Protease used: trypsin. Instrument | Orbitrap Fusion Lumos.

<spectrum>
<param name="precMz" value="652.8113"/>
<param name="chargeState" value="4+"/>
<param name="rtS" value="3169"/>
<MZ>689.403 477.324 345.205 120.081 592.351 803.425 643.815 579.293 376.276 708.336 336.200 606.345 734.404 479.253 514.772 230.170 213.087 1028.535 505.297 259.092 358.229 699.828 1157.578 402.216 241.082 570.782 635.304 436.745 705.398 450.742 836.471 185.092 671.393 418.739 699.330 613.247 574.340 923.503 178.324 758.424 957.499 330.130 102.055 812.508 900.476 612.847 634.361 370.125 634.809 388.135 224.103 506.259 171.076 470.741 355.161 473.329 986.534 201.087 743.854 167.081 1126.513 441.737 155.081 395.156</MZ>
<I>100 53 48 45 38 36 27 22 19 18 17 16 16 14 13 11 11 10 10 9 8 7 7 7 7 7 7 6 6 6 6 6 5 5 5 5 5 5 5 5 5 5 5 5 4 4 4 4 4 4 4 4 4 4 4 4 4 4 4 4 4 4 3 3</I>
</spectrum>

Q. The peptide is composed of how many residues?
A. It has 19 residues.

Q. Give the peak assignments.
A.
ion	m/z
y1 +K(+229.16)	376.276
y2 +T	477.324
y3 +D	592.351
y4 +P	689.403
y4++	345.205
y5 +F	836.471
y5++	418.739
y6 +S	923.503
b1 +(+229.16)-Q	358.229
b2 +F	505.297
b3 +T	606.345
b4 +Q	734.404
b8	1126.513
y3-H2O	574.340
y4-H2O	671.393
y4-H2O++	336.200
b5-H3PO4	803.425
b6-H3PO4	900.476
b7-H3PO4	957.499
b8-H3PO4	1028.535
b9-H3PO4	1157.578
internal PG	155.081
internal PD-CO	185.092
internal AE	201.087
internal PD	213.087
internal EE-H2O	241.082
internal EE	259.092
internal AEE	330.130
internal PGAE	355.161
internal EEE-H2O	370.125
internal EEE	388.135
internal PGAEEE	613.247
E immonium	102.055
F immonium	120.081
whole tag	230.170

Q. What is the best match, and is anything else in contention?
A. (+229.16)-QFTQS(+79.97)PGAEEEATSFPDTK(+229.16)
Estimated probability: 99%

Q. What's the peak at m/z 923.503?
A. You are looking at y6 at m/z 923.503, which corresponds to the last 6 residues (SFPDTK), charge 1+.

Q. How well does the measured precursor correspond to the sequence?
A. With a calculated m/z of 652.8110, the error comes to +0.5 ppm.

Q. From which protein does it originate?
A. Synemin (Synm, Q70IV5), residues 651 to 669.